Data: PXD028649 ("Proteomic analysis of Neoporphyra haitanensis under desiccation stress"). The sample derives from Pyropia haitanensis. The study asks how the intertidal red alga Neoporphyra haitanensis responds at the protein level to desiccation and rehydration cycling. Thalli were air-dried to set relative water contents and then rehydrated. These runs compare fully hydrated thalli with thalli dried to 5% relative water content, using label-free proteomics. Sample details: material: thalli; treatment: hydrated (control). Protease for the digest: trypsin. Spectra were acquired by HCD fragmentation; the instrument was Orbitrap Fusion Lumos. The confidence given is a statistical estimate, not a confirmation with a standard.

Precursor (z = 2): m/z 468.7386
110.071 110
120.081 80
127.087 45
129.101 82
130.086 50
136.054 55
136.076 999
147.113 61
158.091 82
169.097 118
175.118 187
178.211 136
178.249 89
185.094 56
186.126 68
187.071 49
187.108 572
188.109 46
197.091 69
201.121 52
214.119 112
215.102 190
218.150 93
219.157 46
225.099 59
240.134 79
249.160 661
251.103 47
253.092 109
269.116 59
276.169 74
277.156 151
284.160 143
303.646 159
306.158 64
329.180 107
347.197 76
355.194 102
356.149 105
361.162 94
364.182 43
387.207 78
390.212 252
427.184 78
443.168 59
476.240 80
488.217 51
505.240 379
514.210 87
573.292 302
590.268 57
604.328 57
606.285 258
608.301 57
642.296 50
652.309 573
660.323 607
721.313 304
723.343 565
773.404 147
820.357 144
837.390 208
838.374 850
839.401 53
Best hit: YLSPEEAK (prob. 99%)
Monoisotopic mass: 935.4600 Da
Precursor error: +2.8 ppm
Matched intensity: 35%
Cleavages seen: 7 of 7
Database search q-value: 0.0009
From protein: Uncharacterized protein (I4F81_006576, A0ACC3C1L5)
Observed mass: 935.463 Da
Explained peaks: 129.101 = y1-H2O | 130.086 = y1-NH3 | 136.076 = imm(Y) | 147.113 = y1 | 201.121 = y2-NH3 | 218.150 = y2 | 249.160 = a2 | 277.156 = b2 | 329.180 = y3-H2O | 347.197 = y3 | 356.149 = int PEE | 364.182 = b3 | 387.207 = y7++ | 427.184 = int PEEA | 476.240 = y4 | 573.292 = y5 | 660.323 = y6 | 773.404 = y7
Apparently also in the isolation window: VNAFDNTR (2+, m/z 468.73): 175.118 = y1 | 214.119 = b2 | 276.169 = y2 | 390.212 = y3 | 505.240 = y4 | 652.309 = y5 | 723.343 = y6 | 837.390 = y7